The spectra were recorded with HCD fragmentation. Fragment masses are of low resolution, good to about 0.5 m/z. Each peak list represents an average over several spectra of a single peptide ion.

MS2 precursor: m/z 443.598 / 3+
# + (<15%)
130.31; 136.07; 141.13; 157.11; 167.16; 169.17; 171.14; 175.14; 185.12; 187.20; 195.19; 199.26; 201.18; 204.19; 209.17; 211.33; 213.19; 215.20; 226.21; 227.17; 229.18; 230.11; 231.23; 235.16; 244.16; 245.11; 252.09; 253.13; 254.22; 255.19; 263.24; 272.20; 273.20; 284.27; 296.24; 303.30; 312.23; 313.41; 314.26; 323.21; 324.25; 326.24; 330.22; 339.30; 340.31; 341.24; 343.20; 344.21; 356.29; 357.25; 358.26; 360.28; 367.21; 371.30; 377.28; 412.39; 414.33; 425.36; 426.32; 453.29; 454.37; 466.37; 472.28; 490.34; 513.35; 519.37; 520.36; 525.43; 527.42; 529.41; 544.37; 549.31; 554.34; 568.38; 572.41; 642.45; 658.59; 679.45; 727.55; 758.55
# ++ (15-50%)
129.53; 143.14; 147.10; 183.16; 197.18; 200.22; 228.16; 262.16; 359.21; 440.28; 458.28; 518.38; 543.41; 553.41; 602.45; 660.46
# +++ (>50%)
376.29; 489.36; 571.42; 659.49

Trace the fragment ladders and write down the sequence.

Charge 3+ and m/z 443.598 put the neutral mass of the precursor at 1327.772 Da.

y ions in order from the C-terminus, measured from water plus a proton (19.018):
y1 147.10: +128.08 = K/Q
y2 262.16: +115.06 = D
y3 376.29: +114.13 = N
y4 489.36: +113.07 = L/I
y5 602.45: +113.09 = L/I
y6 659.49: +57.04 = G
y7 758.55: +99.06 = V
Going from the last y ion to the whole peptide (MH+): 570.23 = a gap (residues unknown)

b ladder, starting at 1.007 for a proton, read from the N-terminus:
b2 228.16: +227.15 = perhaps A + R, or K/Q + V, or L/I + N (order unknown)
b3 357.25: +129.09 = E
b4 458.28: +101.03 = T
b5 571.42: +113.14 = L/I
b? 727.55: +156.13 = perhaps R, or G + V (order unknown)

Putting the steps together: <gap 227.15>ETLVGLLND(K/Q). This is not a full sequence. L stands for leucine or isoleucine, which have the same mass.

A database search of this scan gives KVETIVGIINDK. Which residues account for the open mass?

- KV: calculated 227.163, observed 227.15
Its calculated mass is 1327.771 Da, and the precursor gives 1327.772.

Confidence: firm
Peak assignments: 147.10 y1; 262.16 y2; 376.29 y3; 489.36 y4; 602.45 y5; 659.49 y6; 330.22 y6++; 758.55 y7; 228.16 b2; 357.25 b3; 458.28 b4; 571.42 b5; 727.55 b7; 244.16 y2-H2O; 359.21 y3-NH3; 472.28 y4-NH3; 339.30 b3-H2O; 440.28 b4-H2O; 553.41 b5-H2O; 200.22 a2; 360.28 y3-NH3 M+1; 377.28 y3 M+1; 490.34 y4 M+1; 572.41 b5 M+1; 660.46 y6 M+1